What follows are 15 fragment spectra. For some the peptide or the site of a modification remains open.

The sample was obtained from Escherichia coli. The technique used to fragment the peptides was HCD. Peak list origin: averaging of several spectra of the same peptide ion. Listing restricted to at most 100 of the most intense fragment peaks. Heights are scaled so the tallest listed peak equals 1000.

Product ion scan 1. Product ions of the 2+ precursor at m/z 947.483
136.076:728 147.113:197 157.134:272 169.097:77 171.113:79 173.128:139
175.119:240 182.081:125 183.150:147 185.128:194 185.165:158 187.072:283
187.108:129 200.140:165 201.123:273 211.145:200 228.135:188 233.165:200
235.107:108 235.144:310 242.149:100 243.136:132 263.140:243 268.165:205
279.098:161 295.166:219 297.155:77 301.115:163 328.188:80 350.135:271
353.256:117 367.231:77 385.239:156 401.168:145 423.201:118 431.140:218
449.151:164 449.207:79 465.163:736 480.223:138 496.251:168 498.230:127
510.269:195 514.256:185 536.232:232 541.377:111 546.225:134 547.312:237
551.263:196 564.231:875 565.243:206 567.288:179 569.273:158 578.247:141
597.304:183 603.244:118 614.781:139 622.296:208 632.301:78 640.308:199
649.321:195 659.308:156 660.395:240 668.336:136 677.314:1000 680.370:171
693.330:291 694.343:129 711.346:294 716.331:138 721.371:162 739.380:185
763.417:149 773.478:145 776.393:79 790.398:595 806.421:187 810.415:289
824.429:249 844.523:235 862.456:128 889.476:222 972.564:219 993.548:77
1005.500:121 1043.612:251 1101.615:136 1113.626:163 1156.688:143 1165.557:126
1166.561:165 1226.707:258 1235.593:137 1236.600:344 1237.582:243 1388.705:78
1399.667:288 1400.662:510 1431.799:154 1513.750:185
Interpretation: DAYDVLIVGSGPAGAAAAIY, probable, 90%
Marked peaks:
182.081: y(1)
295.166: y(2)
1005.500: y(12)
187.072: b(2)
350.135: b(3)
465.163: b(4)
564.231: b(5)
677.314: b(6)
790.398: b(7)
889.476: b(8)
546.225: b(5)-H2O
659.308: b(6)-H2O
536.232: a(5)
649.321: a(6)
297.155: PAGA internal
328.188: DVL internal
449.207: AYDV internal
136.076: immonium Y
565.243: b(5) isotope

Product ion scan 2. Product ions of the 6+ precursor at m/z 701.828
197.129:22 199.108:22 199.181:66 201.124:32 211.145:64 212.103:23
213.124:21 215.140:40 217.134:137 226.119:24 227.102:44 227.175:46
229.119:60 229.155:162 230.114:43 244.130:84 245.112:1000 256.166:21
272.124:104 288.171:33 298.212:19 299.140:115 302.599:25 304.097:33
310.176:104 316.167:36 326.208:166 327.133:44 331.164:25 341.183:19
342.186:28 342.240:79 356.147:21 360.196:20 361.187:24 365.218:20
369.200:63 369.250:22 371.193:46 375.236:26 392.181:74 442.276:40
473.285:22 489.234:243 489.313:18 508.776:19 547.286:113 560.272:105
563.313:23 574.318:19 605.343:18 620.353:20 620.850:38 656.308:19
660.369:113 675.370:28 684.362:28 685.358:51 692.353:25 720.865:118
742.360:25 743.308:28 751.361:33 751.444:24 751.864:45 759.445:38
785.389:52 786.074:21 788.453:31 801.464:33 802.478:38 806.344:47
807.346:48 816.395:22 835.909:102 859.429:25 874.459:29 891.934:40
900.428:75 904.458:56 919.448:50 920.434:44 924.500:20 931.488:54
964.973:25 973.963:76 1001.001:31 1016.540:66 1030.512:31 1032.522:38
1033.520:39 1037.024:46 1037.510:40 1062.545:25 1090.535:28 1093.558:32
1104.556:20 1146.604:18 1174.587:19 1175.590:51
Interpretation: ATQFSM[+15.9949]AHQDVRYYLN[+0.9840]GM[+15.9949]LFETEGEELRTVATDGHR, probable, 90%
Marked peaks:
369.200: y(3)
656.308: y(6)
563.313: y(10)^2+
692.353: y(12)^2+
720.865: y(13)^2+
785.389: y(14)^2+
835.909: y(15)^2+
900.428: y(16)^2+
973.963: y(17)^2+
1030.512: y(18)^2+
891.934: y(16)-NH3^2+
964.973: y(17)-H2O^2+

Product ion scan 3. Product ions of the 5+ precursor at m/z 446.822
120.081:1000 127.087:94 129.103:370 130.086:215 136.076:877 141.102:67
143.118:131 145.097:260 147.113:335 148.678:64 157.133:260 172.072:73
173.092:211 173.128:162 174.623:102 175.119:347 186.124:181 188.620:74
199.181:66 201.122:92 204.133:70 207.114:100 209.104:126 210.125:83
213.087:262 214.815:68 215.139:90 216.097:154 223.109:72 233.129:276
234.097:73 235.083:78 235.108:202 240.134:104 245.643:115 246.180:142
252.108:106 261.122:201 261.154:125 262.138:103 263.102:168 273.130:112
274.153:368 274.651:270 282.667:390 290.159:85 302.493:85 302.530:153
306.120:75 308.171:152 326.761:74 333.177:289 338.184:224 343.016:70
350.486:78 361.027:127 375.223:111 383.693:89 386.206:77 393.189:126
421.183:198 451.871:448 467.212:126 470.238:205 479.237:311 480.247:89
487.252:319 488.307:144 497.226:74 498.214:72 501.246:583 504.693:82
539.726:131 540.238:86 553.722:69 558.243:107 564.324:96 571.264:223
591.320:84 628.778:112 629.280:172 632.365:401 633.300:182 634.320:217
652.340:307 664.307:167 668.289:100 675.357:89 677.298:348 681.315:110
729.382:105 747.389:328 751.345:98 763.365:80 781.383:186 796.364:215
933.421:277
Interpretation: AVHNGLTAIPDAHHYYHGEK, secure, 99%
Marked peaks:
147.113: y(1)
333.177: y(3)
470.238: y(4)
633.300: y(5)
796.364: y(6)
933.421: y(7)
467.212: y(7)^2+
571.264: y(9)^2+
628.778: y(10)^2+
677.298: y(11)^2+
451.871: y(11)^3+
308.171: b(3)
479.237: b(5)
129.103: y(1)-H2O
130.086: y(1)-NH3
668.289: y(11)-H2O^2+
290.159: b(3)-H2O
675.357: b(7)-H2O
338.184: b(7)-H2O^2+
747.389: b(8)-NH3
143.118: a(2)
386.206: NGLT internal
421.183: PDAH internal
558.243: PDAHH internal
136.076: immonium Y
480.247: b(5) isotope
629.280: y(10)^2+ isotope

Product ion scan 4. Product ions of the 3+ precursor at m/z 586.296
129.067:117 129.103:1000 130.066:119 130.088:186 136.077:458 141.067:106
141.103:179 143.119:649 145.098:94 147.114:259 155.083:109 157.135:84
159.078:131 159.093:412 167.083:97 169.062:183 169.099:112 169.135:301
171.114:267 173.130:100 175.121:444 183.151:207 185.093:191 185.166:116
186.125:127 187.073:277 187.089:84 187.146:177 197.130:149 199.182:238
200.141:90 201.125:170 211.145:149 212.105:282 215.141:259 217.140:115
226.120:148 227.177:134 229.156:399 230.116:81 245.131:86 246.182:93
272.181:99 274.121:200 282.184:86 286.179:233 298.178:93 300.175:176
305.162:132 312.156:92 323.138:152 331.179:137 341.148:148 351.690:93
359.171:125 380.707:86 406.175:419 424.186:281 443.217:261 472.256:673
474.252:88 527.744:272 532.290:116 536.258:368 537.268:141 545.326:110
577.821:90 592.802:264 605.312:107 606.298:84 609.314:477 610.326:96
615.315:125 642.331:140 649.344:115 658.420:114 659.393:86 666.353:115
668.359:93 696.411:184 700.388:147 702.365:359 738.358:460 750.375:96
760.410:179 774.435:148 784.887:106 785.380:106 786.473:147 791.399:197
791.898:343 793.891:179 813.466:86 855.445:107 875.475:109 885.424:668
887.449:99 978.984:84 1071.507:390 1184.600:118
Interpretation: EGATTLLWFEHPAER, probable, 90%
Marked peaks:
175.121: y(1)
472.256: y(4)
609.314: y(5)
305.162: y(5)^2+
738.358: y(6)
885.424: y(7)
443.217: y(7)^2+
1071.507: y(8)
536.258: y(8)^2+
1184.600: y(9)
592.802: y(9)^2+
649.344: y(10)^2+
187.073: b(2)
791.898: b(14)^2+
527.744: y(8)-NH3^2+
169.062: b(2)-H2O
341.148: b(4)-H2O
668.359: b(7)-H2O
159.078: a(2)
230.116: a(3)
159.093: immonium W
610.326: y(5) isotope

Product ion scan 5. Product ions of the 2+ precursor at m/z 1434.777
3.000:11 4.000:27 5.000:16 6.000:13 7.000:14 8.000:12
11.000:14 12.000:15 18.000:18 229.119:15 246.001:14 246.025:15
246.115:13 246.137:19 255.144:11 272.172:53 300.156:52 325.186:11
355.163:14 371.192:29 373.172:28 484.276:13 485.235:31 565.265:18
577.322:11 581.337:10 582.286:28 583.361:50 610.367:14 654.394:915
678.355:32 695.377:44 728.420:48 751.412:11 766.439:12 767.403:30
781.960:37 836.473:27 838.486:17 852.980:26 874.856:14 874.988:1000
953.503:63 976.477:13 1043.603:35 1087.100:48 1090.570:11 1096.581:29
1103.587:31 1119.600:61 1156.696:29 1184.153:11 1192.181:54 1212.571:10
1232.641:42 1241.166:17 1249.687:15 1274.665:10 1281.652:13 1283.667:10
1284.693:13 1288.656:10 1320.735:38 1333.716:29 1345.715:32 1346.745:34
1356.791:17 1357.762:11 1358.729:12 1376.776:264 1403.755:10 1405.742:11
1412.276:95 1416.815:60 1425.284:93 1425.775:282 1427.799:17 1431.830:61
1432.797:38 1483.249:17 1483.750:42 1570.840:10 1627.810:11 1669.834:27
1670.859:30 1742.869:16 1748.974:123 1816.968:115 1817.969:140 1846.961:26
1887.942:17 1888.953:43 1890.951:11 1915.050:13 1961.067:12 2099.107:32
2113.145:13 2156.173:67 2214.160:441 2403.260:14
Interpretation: DLAAN[+0.9840]PIPVLDGELVGALRPSDAPLTPR, probable, 90%
Marked peaks:
272.172: y(2)
583.361: y(5)
654.394: y(6)
953.503: y(9)
781.960: y(15)^2+
1748.974: y(17)
874.988: y(17)^2+
1087.100: y(21)^2+
1192.181: y(23)^2+
1249.687: y(24)^2+
1320.735: y(26)^2+
229.119: b(2)
300.156: b(3)
371.192: b(4)
255.144: y(2)-NH3
751.412: y(7)-H2O
1333.716: y(13)-NH3
1431.830: y(14)-H2O
1432.797: y(14)-NH3
1846.961: y(18)-NH3
2156.173: y(21)-NH3
1241.166: y(24)-NH3^2+
565.265: b(6)-H2O
678.355: b(7)-H2O
1288.656: b(13)-H2O
1425.775: precursor-H2O^2+
355.163: AAN[+0.9840]P internal

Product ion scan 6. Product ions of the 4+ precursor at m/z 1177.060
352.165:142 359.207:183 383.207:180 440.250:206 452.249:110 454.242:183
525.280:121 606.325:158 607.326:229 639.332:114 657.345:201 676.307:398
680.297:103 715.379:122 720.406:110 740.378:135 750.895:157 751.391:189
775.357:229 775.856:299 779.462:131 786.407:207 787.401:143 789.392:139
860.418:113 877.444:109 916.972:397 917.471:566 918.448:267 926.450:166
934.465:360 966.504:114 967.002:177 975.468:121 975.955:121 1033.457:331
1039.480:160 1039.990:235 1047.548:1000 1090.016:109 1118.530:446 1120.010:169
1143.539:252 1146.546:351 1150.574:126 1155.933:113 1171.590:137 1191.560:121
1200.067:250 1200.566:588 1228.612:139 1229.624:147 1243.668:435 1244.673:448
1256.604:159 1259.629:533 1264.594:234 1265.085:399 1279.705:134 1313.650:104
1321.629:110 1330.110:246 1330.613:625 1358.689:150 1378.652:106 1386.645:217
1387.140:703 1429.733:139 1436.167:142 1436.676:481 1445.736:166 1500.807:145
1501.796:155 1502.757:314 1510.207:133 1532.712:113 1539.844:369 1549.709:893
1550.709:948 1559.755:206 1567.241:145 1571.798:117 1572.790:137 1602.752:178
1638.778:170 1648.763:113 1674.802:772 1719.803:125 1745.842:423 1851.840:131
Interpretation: C[+57.0215]ASIPEDAVESELFGHAPEGKKGFFEQANGGSVLLDEIGEMSPR, probable, 90%
Marked peaks:
359.207: y(3)
676.307: y(6)
789.392: y(7)
918.448: y(8)
1033.457: y(9)
1146.546: y(10)
1259.629: y(11)
1358.689: y(12)
1445.736: y(13)
1502.757: y(14)
1559.755: y(15)

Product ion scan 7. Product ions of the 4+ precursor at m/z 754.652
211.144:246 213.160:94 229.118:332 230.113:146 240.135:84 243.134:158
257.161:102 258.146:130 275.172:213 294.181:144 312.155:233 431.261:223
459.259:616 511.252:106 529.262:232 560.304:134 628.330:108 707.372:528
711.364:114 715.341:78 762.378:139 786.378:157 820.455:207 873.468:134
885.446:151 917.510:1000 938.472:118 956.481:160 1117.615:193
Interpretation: DLTQAWAVAMALGVEDKVTVPLFEGVQK, probable, 90%
Marked peaks:
275.172: y(2)
431.261: y(4)
560.304: y(5)
707.372: y(6)
820.455: y(7)
917.510: y(8)
459.259: y(8)^2+
1117.615: y(10)
229.118: b(2)
529.262: b(5)
715.341: b(6)
786.378: b(7)
885.446: b(8)
956.481: b(9)
257.161: y(2)-H2O
258.146: y(2)-NH3
312.155: b(3)-H2O
511.252: b(5)-H2O
938.472: b(9)-H2O
211.144: PL internal
230.113: TQ internal

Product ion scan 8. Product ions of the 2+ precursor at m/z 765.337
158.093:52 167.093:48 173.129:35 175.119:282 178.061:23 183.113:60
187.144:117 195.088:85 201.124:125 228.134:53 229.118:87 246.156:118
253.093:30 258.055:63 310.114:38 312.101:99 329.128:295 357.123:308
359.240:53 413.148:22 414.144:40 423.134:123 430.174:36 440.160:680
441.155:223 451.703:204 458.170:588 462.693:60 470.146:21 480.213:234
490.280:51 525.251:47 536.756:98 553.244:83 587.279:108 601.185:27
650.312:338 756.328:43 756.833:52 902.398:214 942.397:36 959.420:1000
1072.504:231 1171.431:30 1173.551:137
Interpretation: C[+39.9949]NVTIGHDC[+57.0215]MIAR, secure, 99%
Marked peaks:
175.119: y(1)
246.156: y(2)
359.240: y(3)
490.280: y(4)
650.312: y(5)
902.398: y(7)
451.703: y(7)^2+
959.420: y(8)
480.213: y(8)^2+
1072.504: y(9)
536.756: y(9)^2+
1173.551: y(10)
587.279: y(10)^2+
258.055: b(2)
357.123: b(3)
458.170: b(4)
1171.431: b(10)
158.093: y(1)-NH3
942.397: y(8)-NH3
440.160: b(4)-H2O
553.244: b(5)-H2O
329.128: a(3)
430.174: a(4)
756.328: precursor-H2O^2+
167.093: GH-CO internal
173.129: VT-CO internal
183.113: VT-H2O internal
195.088: GH internal
201.124: VT internal
253.093: HD internal
310.114: GHD internal
470.146: GHDC[+57.0215] internal
756.833: precursor-H2O^2+ isotope

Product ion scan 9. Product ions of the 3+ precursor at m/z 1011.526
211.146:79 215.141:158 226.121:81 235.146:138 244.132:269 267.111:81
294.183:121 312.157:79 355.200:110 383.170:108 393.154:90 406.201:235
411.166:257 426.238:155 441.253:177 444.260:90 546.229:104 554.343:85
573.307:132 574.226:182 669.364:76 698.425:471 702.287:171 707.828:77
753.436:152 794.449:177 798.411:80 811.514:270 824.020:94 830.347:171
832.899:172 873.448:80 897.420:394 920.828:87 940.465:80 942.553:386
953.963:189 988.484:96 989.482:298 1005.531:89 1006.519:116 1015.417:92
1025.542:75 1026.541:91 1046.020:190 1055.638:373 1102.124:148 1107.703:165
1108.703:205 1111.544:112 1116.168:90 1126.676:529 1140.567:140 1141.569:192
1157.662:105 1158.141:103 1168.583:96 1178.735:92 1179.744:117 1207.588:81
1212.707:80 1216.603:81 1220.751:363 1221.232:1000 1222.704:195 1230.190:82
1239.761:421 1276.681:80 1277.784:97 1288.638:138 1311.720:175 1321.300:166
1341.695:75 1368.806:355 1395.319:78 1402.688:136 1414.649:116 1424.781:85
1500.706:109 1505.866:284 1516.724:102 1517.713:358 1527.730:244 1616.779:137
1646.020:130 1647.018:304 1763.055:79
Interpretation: DASHYQQGQGTQLLHEIALMLPELLAR, secure, 99%
Marked peaks:
698.425: y(6)
811.514: y(7)
942.553: y(8)
1055.638: y(9)
1126.676: y(10)
1239.761: y(11)
1368.806: y(12)
1505.866: y(13)
753.436: y(13)^2+
1102.124: y(20)^2+
1230.190: y(22)^2+
1311.720: y(23)^2+
411.166: b(4)
574.226: b(5)
702.287: b(6)
830.347: b(7)
1414.649: b(13)
707.828: b(13)^2+
1527.730: b(14)
832.899: b(15)^2+
897.420: b(16)^2+
953.963: b(17)^2+
989.482: b(18)^2+
1046.020: b(19)^2+
1111.544: b(20)^2+
1216.603: b(22)^2+
393.154: b(4)-H2O
383.170: a(4)
546.229: a(5)
1005.531: precursor-H2O^3+
211.146: LP internal
267.111: HE internal

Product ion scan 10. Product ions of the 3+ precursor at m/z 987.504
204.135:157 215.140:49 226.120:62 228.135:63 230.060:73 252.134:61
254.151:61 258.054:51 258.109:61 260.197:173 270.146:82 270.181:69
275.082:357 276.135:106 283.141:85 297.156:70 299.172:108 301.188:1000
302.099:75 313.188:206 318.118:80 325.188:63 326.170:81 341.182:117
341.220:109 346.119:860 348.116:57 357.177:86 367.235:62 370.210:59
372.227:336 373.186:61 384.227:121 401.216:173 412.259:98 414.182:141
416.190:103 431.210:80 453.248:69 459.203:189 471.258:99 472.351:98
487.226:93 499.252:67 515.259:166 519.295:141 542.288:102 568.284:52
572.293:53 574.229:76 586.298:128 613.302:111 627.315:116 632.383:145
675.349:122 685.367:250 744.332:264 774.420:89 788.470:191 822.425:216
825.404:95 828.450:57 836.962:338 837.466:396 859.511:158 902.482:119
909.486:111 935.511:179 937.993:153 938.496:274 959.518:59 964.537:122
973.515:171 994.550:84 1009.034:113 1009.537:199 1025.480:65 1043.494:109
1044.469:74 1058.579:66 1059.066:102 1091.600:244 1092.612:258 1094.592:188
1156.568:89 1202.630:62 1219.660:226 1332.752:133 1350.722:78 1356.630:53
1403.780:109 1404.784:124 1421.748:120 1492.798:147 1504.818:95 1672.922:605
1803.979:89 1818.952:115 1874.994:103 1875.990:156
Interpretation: C[+57.0215]N[+0.9840]ALLDDAVALMPATAIQGVLHGINPER, probable, 95%
Marked peaks:
401.216: y(3)
515.259: y(4)
685.367: y(6)
822.425: y(7)
935.511: y(8)
1091.600: y(10)
1219.660: y(11)
1332.752: y(12)
1403.780: y(13)
1504.818: y(14)
1672.922: y(16)
836.962: y(16)^2+
1803.979: y(17)
902.482: y(17)^2+
994.550: y(19)^2+
1044.469: b(10)
1202.630: y(11)-NH3
828.450: y(16)-NH3^2+
258.054: b(2)-H2O
252.134: PAT-H2O internal
270.146: PAT internal
270.181: GVL internal
299.172: IQG internal
302.099: DDA internal
313.188: AIQ internal
325.188: INP internal
341.182: PATA internal
357.177: DAVA internal
370.210: AIQG internal
837.466: y(16)^2+ isotope
1092.612: y(10) isotope
1404.784: y(13) isotope

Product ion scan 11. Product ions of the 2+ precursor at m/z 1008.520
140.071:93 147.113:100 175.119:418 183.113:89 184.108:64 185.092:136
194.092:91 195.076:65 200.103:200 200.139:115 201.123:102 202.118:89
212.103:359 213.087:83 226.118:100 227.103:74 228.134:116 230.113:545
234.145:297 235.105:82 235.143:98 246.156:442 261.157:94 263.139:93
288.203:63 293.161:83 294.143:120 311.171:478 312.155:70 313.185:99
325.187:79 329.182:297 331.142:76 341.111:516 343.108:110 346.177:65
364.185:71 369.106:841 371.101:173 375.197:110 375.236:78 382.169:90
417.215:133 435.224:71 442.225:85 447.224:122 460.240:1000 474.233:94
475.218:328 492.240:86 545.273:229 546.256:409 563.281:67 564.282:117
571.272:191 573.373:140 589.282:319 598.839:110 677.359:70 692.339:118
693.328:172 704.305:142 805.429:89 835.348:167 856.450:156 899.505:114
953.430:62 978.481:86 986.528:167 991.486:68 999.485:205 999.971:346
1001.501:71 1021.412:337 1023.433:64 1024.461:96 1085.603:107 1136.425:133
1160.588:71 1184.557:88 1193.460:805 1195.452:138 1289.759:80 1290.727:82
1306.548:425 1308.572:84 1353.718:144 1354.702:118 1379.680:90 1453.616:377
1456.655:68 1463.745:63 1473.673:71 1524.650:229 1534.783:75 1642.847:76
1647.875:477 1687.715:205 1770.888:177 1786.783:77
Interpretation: AQMVNFEALRPLAAEEAR, probable, 90%
Marked peaks:
175.119: y(1)
246.156: y(2)
375.197: y(3)
856.450: y(8)
598.839: y(11)^2+
200.103: b(2)
331.142: b(3)
1160.588: b(10)
1770.888: b(16)

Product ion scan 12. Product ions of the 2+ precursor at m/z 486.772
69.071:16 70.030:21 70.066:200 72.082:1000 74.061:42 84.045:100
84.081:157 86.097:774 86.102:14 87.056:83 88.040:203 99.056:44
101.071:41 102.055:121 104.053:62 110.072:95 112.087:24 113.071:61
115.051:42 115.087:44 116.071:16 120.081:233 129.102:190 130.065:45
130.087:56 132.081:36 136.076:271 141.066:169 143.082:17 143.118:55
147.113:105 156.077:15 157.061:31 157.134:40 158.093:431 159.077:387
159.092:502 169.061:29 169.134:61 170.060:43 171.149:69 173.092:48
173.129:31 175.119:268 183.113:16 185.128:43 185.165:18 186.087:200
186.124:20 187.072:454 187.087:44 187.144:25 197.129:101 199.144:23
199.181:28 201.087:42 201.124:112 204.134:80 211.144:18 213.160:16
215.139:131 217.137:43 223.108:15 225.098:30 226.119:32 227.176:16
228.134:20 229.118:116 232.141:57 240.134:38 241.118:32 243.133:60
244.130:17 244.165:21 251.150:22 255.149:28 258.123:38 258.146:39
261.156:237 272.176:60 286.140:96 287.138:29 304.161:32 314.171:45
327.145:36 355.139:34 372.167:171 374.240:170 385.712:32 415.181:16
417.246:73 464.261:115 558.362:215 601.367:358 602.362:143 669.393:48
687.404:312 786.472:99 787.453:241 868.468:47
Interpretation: DAVEAILGGK, secure, 99%
Marked peaks:
147.113: y(1)
204.134: y(2)
261.156: y(3)
374.240: y(4)
244.165: y(5)^2+
558.362: y(6)
687.404: y(7)
786.472: y(8)
187.072: b(2)
286.140: b(3)
415.181: b(4)
129.102: y(1)-H2O
130.087: y(1)-NH3
186.124: y(2)-H2O
244.130: y(3)-NH3
669.393: y(7)-H2O
169.061: b(2)-H2O
88.040: a(1)
159.077: a(2)
258.146: a(3)
87.056: GG-CO internal
115.051: GG internal
157.134: AI-CO internal
173.092: EA-CO internal
185.128: AI internal
199.181: IL-CO internal
201.087: EA internal
201.124: VE-CO internal
227.176: IL internal
228.134: LGG internal
229.118: VE internal
314.171: EAI internal
72.082: immonium V
84.045: immonium E-H2O
84.081: immonium K-NH3
86.097: immonium L/I
102.055: immonium E

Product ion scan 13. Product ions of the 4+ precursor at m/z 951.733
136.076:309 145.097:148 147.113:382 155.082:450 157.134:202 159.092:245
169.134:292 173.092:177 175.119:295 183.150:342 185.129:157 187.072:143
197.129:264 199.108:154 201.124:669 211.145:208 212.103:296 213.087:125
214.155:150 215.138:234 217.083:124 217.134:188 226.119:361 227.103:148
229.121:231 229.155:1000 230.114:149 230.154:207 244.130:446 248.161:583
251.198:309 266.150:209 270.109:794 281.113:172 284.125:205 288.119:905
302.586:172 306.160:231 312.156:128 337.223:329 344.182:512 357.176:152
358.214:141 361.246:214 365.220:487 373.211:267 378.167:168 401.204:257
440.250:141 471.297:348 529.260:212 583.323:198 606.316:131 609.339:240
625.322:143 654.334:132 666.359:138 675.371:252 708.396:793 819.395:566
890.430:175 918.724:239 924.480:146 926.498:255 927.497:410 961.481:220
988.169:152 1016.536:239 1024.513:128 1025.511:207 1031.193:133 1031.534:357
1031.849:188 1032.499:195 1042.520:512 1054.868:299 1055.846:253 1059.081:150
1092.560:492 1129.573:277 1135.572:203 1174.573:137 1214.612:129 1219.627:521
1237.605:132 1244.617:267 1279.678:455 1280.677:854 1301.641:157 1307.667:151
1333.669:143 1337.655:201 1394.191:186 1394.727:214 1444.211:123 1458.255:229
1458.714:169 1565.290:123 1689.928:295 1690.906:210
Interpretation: ATDIQLAENMGIN[+0.9840]GLRYDREILNWPMIGEQLTK, favoured, 70%; ATDIQLAEN[+0.9840]MGINGLRYDREILNWPMIGEQLTK, outside chance, 15%
Too few site-determining ions to place the modification firmly.
Marked peaks for the leading candidate:
147.113: y(1)
248.161: y(2)
361.246: y(3)
675.371: y(6)
1016.536: y(9)
988.169: y(25)^3+
1031.193: y(26)^3+
1054.868: y(27)^3+
1092.560: y(28)^3+
173.092: b(2)
288.119: b(3)
401.204: b(4)
529.260: b(5)
1244.617: b(22)^2+
1301.641: b(23)^2+
1565.290: b(27)^2+
230.154: y(2)-H2O
471.297: y(4)-H2O
155.082: b(2)-H2O
270.109: b(3)-H2O
625.322: b(6)-NH3
145.097: a(2)
373.211: a(4)
357.176: DIQ internal
136.076: immonium Y
159.092: immonium W
1031.534: y(26)^3+ isotope

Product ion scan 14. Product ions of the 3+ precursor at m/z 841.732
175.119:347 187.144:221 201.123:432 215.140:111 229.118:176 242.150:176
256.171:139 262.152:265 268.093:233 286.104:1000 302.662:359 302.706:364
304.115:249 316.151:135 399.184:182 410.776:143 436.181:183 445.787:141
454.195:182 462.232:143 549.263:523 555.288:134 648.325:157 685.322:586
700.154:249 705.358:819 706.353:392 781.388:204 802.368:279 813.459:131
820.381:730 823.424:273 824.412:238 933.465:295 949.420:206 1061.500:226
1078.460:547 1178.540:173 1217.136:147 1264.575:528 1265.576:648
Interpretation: DLSSNTQALTGTN[+0.9840]TGGAIDGVSATDR, uncertain, 50%; DLSSN[+0.9840]TQALTGTNTGGAIDGVSATDR, uncertain, 40%
Too few site-determining ions to place the modification firmly.
Marked peaks for the leading candidate:
175.119: y(1)
462.232: y(4)
549.263: y(5)
648.325: y(6)
705.358: y(7)
820.381: y(8)
933.465: y(9)
229.118: b(2)
316.151: b(3)
802.368: y(8)-H2O
201.123: a(2)
242.150: GAI internal
706.353: y(7) isotope

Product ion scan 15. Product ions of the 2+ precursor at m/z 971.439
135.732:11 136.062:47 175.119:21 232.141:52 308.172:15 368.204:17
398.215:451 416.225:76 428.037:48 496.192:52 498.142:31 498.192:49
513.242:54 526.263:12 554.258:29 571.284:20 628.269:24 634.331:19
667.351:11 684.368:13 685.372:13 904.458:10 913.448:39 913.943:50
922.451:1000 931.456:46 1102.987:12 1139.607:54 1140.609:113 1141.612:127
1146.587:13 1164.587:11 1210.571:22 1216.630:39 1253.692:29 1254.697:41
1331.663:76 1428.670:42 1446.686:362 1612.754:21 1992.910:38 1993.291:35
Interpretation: AYSGVRPLVASDDDPS[+79.9663]GR, probable, 90%
Marked peaks:
175.119: y(1)
232.141: y(2)
496.192: y(4)
634.331: b(6)
1216.630: b(12)
1331.663: b(13)
1446.686: b(14)
398.215: y(4)-H3PO4
513.242: y(5)-H3PO4
628.269: y(6)-H3PO4
1210.571: y(12)-H3PO4
1428.670: b(14)-H2O
1612.754: b(16)-H3PO4
922.451: precursor-H3PO4^2+